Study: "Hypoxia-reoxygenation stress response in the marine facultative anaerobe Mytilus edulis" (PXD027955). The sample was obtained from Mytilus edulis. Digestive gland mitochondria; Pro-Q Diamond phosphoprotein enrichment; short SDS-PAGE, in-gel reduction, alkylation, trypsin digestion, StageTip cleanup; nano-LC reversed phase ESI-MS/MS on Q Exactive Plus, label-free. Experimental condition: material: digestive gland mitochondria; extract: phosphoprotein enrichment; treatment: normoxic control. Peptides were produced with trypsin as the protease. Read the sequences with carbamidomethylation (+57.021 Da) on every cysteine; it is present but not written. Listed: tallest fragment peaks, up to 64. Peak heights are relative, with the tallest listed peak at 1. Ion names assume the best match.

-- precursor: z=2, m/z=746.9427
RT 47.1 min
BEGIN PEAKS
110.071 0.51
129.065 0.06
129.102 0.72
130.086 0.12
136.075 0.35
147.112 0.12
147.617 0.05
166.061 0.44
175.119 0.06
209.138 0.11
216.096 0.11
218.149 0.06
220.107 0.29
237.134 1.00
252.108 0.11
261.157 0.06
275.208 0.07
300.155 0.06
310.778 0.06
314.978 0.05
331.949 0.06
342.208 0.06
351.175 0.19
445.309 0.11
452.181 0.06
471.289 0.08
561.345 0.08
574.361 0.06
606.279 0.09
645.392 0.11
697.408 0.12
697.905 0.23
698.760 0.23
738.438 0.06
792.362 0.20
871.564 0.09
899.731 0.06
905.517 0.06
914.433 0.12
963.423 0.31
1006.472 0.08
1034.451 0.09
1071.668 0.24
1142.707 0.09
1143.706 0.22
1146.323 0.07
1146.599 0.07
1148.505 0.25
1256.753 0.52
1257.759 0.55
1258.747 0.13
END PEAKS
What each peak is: 237.13 = b(2), 129.10 = y(1)-H2O, 1257.76 = y(12) isotope, 1256.75 = y(12), 110.07 = imm(H), 1071.67 = y(10), 351.18 = b(3), 130.09 = y(1)-NH3, 147.11 = y(1), 697.41 = y(13)^2+, 645.39 = y(6), 445.31 = y(4), 209.14 = a(2), 1142.71 = y(11), 871.56 = y(8), 275.21 = y(2), 738.44 = prec-NH3^2+, 574.36 = y(5), 300.16 = internal EGL
Potential peptides:
- VHNATVILAEGLKK: very strong, 99%
Formula: C67H117N19O19; Calculated monoisotopic mass: 1491.8773 Da; Precursor mass error: -4.3 ppm; Bond coverage: 10 of 13; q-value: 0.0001; Taxon: Mytilus edulis